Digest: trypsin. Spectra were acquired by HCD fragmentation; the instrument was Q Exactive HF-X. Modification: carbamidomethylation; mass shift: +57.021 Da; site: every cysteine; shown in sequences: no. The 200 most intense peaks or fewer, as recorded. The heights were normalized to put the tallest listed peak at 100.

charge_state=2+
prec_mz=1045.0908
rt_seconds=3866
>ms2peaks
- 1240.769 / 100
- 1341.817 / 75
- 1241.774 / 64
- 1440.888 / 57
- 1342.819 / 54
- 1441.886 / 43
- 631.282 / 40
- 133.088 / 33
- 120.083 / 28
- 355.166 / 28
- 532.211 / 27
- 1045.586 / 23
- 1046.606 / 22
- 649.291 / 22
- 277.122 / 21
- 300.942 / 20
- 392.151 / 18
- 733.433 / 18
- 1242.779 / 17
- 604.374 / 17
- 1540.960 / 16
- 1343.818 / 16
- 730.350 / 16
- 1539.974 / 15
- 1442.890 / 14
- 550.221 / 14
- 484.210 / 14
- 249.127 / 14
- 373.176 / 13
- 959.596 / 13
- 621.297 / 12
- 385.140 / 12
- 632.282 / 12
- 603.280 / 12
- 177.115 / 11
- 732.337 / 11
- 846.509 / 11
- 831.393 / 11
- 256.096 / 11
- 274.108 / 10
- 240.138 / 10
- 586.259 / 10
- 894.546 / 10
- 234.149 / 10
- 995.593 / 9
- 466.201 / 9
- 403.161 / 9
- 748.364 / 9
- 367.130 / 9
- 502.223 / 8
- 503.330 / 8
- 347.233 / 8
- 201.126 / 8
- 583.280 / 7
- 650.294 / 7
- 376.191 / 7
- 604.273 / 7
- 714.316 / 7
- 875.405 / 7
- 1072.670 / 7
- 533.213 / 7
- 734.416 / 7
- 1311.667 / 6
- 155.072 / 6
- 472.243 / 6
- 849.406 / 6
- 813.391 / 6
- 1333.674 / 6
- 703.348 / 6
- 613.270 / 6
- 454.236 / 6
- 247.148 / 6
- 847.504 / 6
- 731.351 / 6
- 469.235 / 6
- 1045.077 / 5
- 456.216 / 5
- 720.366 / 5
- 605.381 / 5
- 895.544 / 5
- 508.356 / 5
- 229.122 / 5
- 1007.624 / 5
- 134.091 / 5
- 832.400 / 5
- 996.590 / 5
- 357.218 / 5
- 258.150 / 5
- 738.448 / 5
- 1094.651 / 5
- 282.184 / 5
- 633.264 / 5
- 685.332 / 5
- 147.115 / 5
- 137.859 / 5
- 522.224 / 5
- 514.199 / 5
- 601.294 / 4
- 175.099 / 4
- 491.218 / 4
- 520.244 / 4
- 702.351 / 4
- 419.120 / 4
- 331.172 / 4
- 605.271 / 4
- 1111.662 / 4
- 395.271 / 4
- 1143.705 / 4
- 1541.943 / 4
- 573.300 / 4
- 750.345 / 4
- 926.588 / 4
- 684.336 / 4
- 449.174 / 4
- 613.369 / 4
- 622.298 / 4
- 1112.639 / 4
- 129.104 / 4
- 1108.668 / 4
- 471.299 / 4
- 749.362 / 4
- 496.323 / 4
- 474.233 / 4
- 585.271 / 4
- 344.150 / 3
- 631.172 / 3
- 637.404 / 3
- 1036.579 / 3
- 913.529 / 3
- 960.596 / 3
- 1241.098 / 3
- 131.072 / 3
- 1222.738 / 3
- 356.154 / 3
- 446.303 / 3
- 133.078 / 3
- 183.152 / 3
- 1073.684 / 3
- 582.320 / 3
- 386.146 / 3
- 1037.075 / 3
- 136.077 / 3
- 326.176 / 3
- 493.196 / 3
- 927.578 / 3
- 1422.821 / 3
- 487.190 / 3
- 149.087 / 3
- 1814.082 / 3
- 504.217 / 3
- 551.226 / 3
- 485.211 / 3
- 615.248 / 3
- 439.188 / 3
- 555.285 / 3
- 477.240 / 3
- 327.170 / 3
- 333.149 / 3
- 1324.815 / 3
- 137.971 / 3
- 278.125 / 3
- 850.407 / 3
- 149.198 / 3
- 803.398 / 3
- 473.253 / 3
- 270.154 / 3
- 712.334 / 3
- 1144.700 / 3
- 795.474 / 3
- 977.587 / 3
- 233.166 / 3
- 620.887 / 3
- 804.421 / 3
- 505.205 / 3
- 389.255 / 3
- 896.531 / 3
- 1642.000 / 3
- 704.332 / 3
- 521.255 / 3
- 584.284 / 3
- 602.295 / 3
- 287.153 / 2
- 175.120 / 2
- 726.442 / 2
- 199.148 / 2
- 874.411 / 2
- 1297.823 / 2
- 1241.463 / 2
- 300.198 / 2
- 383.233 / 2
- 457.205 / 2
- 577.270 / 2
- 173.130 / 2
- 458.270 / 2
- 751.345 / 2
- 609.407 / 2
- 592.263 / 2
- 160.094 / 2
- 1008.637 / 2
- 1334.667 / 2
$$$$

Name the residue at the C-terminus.
K = lysine.

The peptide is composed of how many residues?
Length: 20 residues.

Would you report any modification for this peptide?
The answer is no.

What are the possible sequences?
1. FEDGTVVTPALLIETGVISK, 99%

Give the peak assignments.
* 147.12 = y1
* 234.15 = y2
* 347.23 = y3
* 446.30 = y4
* 503.33 = y5
* 604.37 = y6
* 846.51 = y8
* 959.60 = y9
* 1072.67 = y10
* 1143.71 = y11
* 1240.77 = y12
* 620.89 = y12(2+)
* 1341.82 = y13
* 1440.89 = y14
* 1539.97 = y15
* 277.12 = b2
* 392.15 = b3
* 449.17 = b4
* 550.22 = b5
* 649.29 = b6
* 748.36 = b7
* 849.41 = b8
* 129.10 = y1-H2O
* 532.21 = b5-H2O
* 631.28 = b6-H2O
* 730.35 = b7-H2O
* 831.39 = b8-H2O
* 249.13 = a2
* 522.22 = a5
* 621.30 = a6
* 720.37 = a7
* 1036.58 = precursor-NH3(2+)
* 173.13 = TV-CO internal
* 199.15 = VV internal
* 201.13 = TV internal
* 240.14 = GTV-H2O internal
* 256.10 = DGT-H2O internal
* 258.15 = GTV internal
* 274.11 = DGT internal
* 282.18 = PAL internal
* 300.20 = TVV internal
* 357.22 = GTVV internal
* 373.18 = DGTV internal
* 383.23 = TPAL internal
* 395.27 = PALL internal
* 508.36 = PALLI internal
* 637.40 = PALLIE internal
* 120.08 = immonium F
* 278.13 = b2 M+1
* 533.21 = b5-H2O M+1
* 551.23 = b5 M+1
* 605.38 = y6 M+1
* 622.30 = a6 M+1
* 632.28 = b6-H2O M+1
* 650.29 = b6 M+1
* 731.35 = b7-H2O M+1
* 749.36 = b7 M+1
* 832.40 = b8-H2O M+1
* 850.41 = b8 M+1
* 960.60 = y9 M+1
* 1037.08 = precursor-NH3(2+) M+1
* 1144.70 = y11 M+1
* 1241.77 = y12 M+1
* 1242.78 = y12 M+2
* 1342.82 = y13 M+1
* 1343.82 = y13 M+2
* 1441.89 = y14 M+1
* 1442.89 = y14 M+2

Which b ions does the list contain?
b2, b3, b4, b5, b6, b7 and b8.

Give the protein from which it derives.
Large ribosomal subunit protein uL15 (rplO, A0A1D2LJQ8, Brochothrix thermosphacta), residues 85 to 104.

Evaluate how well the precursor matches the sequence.
m/z (calc) = 1045.0750; error = +15.1 ppm.

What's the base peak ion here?
The ion at m/z 1240.769 is y12, corresponding to the last 12 residues (PALLIETGVISK), charge 1+.